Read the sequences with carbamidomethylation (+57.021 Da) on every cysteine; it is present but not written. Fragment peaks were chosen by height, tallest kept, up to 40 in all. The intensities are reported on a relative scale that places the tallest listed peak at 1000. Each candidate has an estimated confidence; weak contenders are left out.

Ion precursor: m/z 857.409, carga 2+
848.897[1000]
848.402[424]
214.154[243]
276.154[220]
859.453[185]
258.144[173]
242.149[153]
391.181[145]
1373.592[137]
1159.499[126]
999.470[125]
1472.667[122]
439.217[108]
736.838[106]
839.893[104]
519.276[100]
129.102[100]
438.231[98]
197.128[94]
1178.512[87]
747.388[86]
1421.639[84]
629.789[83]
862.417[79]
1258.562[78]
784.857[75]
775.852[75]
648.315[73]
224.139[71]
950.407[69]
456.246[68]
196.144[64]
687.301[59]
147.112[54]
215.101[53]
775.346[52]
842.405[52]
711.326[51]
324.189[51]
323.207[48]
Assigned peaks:
147.11  y1 +K
276.15  y2 +E
391.18  y3 +D
519.28  y4 +K
648.32  y5 +E
747.39  y6 +V
862.42  y7 +D
999.47  y8 +H
1159.50  y9 +C
1258.56  y10 +V
629.79  y10++
1373.59  y11 +D
687.30  y11++
1472.67  y12 +V
736.84  y12++
242.15  b2 +QI
456.25  b4 +VD
129.10  y1-H2O
258.14  y2-H2O
784.86  y13-NH3++
224.14  b2-H2O
323.21  b3-H2O
324.19  b3-NH3
438.23  b4-H2O
439.22  b4-NH3
950.41  b8-NH3
1178.51  b10-NH3
1421.64  b12-NH3
711.33  b12-NH3++
775.35  b13-H2O++
775.85  b13-NH3++
214.15  a2
848.40  p-H2O++
848.90  p-NH3++
215.10  int(VD)
Best match: QIVDVCHDVEKDEK 99%
Matched intensity: 90% | Backbone bonds with an ion: 12 of 13 | Neutral mass: 1712.803 Da | Residues the ladder does not order: Q1-I2

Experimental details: Origin (species): Homo sapiens. Sample details: strain: K562; treatment: none (nuclear proteome); extract: nuclear extract, FASP digest; method: label-free, SAX fractionation; fraction: SAX pH 8. Peptides were fragmented with HCD.